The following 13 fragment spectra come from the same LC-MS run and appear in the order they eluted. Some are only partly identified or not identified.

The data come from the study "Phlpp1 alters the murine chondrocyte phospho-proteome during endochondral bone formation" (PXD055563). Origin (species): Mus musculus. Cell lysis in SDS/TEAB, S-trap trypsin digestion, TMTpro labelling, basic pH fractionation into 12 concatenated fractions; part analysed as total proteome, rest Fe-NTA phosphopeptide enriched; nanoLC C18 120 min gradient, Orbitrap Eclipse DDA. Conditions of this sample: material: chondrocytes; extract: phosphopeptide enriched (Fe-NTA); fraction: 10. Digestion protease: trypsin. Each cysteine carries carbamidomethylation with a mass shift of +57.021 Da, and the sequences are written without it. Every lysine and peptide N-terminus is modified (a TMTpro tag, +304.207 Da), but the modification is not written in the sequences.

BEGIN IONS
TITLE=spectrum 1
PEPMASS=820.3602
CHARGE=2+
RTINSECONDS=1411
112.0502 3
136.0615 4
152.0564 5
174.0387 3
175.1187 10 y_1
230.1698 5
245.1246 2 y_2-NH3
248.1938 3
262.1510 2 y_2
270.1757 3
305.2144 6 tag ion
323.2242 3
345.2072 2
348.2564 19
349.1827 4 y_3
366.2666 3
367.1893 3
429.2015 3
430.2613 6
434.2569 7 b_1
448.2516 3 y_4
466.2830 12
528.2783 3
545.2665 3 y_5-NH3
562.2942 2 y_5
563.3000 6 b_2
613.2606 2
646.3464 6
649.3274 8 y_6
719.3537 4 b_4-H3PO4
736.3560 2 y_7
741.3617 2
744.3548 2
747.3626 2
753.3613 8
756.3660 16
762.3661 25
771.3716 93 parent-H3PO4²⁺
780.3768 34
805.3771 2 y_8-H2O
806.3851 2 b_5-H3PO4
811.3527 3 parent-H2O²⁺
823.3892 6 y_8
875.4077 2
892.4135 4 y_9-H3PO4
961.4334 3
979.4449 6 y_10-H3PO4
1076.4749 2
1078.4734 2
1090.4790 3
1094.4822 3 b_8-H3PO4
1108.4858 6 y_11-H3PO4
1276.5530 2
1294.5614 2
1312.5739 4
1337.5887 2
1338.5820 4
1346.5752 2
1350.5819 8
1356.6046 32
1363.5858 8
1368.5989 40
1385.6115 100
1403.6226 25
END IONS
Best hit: EESS(ph)SSSNVSSR
ID confidence: leaning
Alternatives: EES(ph)SSSSNVSSR - doubtful
The fragments leave the site open.
Protein: Transcription elongation factor A protein 1 (Tcea1, P10711)

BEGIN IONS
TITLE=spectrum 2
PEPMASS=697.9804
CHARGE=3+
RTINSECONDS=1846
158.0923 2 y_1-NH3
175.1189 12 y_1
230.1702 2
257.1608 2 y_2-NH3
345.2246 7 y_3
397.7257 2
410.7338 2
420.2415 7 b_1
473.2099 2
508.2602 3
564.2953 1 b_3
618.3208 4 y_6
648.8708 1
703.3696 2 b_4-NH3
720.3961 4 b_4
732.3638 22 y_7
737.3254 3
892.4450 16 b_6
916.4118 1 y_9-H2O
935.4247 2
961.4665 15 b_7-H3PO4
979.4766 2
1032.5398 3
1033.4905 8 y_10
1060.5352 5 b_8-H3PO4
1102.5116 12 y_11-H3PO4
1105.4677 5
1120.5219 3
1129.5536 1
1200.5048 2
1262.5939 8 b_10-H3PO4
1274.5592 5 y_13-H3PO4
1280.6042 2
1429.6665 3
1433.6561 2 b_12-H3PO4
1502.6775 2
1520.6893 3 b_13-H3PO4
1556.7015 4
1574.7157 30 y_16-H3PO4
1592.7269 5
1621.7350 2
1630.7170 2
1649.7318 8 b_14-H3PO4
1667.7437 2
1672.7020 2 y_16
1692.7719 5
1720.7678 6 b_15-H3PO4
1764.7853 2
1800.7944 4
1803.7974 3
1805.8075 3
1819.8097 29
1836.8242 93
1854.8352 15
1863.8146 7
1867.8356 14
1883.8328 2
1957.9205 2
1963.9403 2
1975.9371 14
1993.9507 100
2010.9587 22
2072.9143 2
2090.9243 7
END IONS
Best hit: DSGRGDS(ph)VSDNGSEAVR
ID confidence: tentative
Alternatives: DSGRGDSVS(ph)DNGSEAVR - tentative
The fragments leave the site open.
Protein: Programmed cell death protein 4 (Pdcd4, Q61823)

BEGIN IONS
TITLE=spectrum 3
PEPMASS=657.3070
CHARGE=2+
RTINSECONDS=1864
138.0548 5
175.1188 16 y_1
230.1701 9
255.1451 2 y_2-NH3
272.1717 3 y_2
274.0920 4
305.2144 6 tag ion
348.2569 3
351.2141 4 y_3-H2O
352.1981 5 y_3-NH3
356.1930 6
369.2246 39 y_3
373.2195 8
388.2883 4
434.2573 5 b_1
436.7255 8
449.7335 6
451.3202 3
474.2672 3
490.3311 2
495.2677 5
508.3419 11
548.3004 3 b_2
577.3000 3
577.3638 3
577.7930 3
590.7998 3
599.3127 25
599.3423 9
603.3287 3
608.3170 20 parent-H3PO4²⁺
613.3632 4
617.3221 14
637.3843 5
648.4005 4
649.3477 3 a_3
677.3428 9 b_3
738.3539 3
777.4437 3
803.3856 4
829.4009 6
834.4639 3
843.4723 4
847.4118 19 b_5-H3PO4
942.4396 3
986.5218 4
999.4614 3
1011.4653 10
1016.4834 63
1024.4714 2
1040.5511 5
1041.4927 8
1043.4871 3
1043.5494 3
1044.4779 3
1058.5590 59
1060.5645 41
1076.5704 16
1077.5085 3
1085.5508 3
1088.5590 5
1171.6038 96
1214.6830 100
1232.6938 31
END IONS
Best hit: ENETS(ph)PPR
ID confidence: fairly confident
Alternatives: ENET(ph)SPPR - doubtful
The fragments leave the site open.
Error: +0.7 ppm; Protein: Serologically defined colon cancer antigen 8 homolog (Sdccag8, Q80UF4)

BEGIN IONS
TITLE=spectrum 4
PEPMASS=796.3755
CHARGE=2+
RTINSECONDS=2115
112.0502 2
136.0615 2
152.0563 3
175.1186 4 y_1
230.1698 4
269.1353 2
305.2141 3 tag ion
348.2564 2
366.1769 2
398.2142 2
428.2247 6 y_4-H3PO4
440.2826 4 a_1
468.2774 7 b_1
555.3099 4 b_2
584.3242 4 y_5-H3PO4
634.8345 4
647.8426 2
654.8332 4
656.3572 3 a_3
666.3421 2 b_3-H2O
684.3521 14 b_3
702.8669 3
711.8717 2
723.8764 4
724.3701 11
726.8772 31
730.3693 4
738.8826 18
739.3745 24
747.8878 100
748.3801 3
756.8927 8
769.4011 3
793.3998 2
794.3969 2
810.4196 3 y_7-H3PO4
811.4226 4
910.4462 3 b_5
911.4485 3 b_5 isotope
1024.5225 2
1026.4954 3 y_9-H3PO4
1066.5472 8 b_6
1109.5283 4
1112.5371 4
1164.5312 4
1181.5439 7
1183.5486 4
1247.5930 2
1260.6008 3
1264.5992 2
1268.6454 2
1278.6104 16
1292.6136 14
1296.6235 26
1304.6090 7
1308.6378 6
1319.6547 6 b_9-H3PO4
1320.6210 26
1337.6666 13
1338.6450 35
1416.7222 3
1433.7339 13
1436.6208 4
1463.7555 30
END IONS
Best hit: YSEPERPSS(ph)R
ID confidence: tentative
Alternatives: YSEPERPS(ph)SR - tentative
The fragments leave the site open.
Protein: Protein transport protein Sec16A (Sec16a, E9QAT4)

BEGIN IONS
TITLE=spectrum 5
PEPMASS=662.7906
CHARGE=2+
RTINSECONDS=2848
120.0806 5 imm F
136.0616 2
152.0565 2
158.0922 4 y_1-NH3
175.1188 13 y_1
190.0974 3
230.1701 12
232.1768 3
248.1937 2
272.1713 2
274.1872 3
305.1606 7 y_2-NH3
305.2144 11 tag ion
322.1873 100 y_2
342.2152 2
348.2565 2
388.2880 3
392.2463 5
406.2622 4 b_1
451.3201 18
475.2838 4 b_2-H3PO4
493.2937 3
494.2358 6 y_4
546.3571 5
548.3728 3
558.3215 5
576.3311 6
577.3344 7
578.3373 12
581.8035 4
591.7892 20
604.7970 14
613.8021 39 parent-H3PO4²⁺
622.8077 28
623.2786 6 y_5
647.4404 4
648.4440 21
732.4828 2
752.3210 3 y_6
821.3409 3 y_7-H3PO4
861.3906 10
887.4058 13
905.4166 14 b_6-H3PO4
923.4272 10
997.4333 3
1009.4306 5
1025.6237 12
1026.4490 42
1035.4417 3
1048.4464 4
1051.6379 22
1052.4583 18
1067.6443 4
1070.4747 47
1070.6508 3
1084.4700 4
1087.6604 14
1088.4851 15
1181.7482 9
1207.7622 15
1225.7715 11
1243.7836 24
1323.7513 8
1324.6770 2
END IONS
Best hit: TS(ph)EEGDFR
ID confidence: confident
Alternatives: n/a
Error: -0.2 ppm; Protein: Junctional adhesion molecule C (Jam3, Q9D8B7)

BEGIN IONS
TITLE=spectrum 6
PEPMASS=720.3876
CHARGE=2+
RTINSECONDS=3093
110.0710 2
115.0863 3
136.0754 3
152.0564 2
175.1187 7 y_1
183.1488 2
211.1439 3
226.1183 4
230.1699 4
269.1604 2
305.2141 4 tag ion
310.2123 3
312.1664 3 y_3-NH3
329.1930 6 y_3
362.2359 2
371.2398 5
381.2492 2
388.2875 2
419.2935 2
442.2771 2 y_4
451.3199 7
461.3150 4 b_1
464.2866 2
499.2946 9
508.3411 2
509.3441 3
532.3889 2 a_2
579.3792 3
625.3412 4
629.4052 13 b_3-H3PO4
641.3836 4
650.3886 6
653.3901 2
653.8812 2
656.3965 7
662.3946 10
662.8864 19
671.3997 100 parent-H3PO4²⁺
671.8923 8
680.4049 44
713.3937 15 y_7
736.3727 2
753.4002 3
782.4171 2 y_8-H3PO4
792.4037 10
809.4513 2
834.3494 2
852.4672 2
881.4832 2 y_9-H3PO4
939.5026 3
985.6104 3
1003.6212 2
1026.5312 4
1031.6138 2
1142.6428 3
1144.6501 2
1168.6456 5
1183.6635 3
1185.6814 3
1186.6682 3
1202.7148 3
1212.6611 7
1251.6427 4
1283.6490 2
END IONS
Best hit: RVS(ph)PSSLPGR
ID confidence: confident
Alternatives: n/a
Error: -0.8 ppm; Protein: Transmembrane protein 201 (Tmem201, A2A8U2)

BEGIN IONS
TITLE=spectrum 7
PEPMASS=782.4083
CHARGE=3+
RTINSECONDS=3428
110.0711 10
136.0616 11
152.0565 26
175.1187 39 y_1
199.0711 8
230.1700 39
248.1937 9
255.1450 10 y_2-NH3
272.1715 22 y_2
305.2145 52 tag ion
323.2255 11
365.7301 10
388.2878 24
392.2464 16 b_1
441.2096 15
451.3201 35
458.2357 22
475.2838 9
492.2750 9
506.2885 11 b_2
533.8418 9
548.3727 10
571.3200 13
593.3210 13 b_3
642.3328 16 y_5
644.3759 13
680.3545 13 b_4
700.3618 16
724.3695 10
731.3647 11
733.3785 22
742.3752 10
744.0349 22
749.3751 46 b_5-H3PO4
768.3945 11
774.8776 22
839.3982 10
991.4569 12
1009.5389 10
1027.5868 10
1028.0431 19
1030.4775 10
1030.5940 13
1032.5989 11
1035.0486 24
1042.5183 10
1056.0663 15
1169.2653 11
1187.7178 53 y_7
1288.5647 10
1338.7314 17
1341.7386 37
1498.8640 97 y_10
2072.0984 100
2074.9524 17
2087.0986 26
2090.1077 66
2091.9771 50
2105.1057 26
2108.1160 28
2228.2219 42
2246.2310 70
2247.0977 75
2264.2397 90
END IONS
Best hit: SNSSS(ph)PVDKLNQQPR
ID confidence: confident
Alternatives: n/a
Error: -0.1 ppm; Protein: Vasculin (Gpbp1, Q6NXH3)

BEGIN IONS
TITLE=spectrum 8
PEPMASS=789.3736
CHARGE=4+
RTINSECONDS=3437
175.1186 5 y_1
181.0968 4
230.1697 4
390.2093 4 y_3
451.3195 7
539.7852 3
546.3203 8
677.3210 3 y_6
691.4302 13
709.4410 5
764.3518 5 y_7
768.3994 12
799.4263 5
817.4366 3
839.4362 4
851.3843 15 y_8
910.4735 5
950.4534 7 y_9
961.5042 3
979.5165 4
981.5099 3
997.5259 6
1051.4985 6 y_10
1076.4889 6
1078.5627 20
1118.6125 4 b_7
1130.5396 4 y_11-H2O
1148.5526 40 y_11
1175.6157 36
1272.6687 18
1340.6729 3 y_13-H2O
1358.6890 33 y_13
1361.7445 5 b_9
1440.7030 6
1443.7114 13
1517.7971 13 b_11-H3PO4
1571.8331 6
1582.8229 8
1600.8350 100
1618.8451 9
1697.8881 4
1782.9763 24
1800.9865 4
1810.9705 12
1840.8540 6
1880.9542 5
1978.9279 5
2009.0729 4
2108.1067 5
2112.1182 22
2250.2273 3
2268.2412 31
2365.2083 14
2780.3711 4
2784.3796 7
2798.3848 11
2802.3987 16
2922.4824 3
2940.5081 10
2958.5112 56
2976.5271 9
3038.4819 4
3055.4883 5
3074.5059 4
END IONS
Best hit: LREQGTESRSS(ph)T(ph)PLPTVSSSAENTR
ID confidence: tentative
Alternatives: LREQGTESRS(ph)ST(ph)PLPTVSSSAENTR - doubtful; LREQGTES(ph)RSST(ph)PLPTVSSSAENTR - doubtful
The fragments leave the site open.
Protein: Lamina-associated polypeptide 2, isoforms alpha/zeta (Tmpo, Q61033)

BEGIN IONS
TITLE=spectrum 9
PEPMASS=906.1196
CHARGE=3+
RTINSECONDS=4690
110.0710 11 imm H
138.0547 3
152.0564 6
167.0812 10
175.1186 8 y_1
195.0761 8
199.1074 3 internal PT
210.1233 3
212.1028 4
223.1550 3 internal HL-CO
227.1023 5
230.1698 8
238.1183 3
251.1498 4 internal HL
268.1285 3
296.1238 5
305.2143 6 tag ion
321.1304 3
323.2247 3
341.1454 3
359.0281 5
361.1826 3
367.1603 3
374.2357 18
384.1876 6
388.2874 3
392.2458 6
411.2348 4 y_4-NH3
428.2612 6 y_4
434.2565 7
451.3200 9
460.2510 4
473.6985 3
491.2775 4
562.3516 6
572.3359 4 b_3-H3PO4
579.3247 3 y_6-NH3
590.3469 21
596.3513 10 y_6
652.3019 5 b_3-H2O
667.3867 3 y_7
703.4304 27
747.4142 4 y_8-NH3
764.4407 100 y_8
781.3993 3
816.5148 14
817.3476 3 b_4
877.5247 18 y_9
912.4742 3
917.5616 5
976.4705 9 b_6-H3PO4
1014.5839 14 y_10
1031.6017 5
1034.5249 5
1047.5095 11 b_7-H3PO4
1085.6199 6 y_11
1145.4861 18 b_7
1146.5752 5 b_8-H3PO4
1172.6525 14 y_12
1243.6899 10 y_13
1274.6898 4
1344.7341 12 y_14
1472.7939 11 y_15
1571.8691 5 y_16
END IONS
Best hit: S(ph)PTM(ox)EQAVQTASAHLPAPAPVGR
ID confidence: leaning
Alternatives: SPT(ph)M(ox)EQAVQTASAHLPAPAPVGR - doubtful
The fragments leave the site open.
Protein: Protein LSM14 homolog A (Lsm14a, Q8K2F8)

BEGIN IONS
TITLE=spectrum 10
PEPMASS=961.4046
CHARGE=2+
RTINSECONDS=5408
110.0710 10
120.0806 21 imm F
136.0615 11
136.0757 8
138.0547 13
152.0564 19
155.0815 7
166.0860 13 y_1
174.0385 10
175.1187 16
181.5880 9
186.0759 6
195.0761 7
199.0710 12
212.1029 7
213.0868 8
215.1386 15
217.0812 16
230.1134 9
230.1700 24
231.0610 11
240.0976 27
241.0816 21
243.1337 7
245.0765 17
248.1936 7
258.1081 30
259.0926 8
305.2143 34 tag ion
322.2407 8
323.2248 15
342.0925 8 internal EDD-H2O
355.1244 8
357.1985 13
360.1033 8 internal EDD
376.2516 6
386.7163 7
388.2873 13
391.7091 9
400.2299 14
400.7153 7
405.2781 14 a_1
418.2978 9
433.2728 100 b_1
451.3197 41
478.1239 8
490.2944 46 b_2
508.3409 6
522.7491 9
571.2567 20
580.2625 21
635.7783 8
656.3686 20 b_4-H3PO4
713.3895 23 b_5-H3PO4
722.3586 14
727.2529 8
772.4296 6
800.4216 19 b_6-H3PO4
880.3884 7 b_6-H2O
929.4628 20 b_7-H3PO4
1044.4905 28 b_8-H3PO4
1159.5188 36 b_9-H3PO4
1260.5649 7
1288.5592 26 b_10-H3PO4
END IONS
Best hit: QGPS(ph)GSEDDEQELF
ID confidence: confident
Alternatives: n/a
Error: -0.2 ppm; Protein: Sodium/hydrogen exchanger 8 (Slc9a8, Q8R4D1)

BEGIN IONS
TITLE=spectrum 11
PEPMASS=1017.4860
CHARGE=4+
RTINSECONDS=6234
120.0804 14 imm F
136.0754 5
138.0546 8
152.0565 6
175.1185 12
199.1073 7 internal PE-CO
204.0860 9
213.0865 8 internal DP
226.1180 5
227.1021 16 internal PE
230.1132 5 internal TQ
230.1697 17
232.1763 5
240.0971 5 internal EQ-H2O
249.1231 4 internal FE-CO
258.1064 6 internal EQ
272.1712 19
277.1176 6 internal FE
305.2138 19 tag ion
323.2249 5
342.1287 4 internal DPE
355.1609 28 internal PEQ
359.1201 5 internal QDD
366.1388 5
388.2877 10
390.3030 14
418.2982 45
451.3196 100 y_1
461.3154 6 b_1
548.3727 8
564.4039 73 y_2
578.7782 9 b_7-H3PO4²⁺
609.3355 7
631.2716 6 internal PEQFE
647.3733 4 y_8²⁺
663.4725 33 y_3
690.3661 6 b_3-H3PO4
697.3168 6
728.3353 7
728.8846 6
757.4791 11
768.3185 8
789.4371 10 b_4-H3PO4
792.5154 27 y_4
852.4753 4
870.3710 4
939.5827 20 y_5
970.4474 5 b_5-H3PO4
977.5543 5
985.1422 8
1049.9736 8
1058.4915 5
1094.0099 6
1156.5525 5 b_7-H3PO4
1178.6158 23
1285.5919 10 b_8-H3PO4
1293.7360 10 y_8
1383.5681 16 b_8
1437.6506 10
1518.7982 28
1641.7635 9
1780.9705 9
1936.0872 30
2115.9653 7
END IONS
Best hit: RCS(ph)VT(ph)SVESTVSSGTQTAIQDDPEQFEVIK
ID confidence: tentative
Alternatives: RCS(ph)VTS(ph)VESTVSSGTQTAIQDDPEQFEVIK - doubtful
The fragments leave the site open.
Protein: Brefeldin A-inhibited guanine nucleotide-exchange protein 2 (Arfgef2, A2A5R2)

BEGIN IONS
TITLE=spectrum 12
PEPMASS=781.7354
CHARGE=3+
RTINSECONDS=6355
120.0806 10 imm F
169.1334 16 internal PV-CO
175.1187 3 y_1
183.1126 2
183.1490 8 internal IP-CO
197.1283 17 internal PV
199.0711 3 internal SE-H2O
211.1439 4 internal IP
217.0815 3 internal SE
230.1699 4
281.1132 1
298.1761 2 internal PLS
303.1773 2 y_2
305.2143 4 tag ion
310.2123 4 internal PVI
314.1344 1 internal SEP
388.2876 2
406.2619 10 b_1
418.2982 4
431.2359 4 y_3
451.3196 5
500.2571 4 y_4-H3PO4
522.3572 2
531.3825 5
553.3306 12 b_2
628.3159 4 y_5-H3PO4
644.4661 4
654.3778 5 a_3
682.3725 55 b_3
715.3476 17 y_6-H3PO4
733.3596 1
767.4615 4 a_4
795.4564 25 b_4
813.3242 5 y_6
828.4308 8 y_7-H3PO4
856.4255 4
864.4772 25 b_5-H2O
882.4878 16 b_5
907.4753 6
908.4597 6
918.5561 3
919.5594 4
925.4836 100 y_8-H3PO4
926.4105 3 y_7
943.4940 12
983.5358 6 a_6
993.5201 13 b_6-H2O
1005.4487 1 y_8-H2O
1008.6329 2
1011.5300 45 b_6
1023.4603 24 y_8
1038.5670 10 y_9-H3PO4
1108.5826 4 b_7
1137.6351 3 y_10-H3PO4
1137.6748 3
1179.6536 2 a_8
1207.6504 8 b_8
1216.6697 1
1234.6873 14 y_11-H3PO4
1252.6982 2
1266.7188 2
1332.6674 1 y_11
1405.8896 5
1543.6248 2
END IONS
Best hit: TFEISEPVIPLSQS(ph)QQR
ID confidence: confident
Alternatives: n/a
Error: -0.0 ppm; Protein: Non-structural maintenance of chromosomes element 4 (Nsmce4a, G3XA30)

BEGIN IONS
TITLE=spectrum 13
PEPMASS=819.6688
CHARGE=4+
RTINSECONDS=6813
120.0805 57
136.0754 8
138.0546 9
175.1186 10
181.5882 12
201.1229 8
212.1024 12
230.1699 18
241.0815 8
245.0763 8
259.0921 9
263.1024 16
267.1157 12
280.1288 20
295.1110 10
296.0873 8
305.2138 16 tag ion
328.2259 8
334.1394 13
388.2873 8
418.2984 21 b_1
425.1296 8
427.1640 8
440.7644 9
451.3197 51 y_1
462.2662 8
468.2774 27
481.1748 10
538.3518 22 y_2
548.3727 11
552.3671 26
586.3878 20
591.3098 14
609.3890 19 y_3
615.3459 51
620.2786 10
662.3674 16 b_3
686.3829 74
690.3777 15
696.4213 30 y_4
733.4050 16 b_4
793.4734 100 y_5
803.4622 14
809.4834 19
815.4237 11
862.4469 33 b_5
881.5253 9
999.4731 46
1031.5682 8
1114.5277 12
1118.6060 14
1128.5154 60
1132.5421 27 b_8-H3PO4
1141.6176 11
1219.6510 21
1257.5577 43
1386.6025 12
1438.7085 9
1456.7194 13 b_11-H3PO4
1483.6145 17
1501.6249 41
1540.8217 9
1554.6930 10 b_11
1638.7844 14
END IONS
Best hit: LEDAES(ph)SNPNLQSLLSTDALPSASK
ID confidence: tentative
Alternatives: LEDAESS(ph)NPNLQSLLSTDALPSASK - doubtful
The fragments leave the site open.
Protein: Histone chaperone ASF1A (Asf1a, Q9CQE6)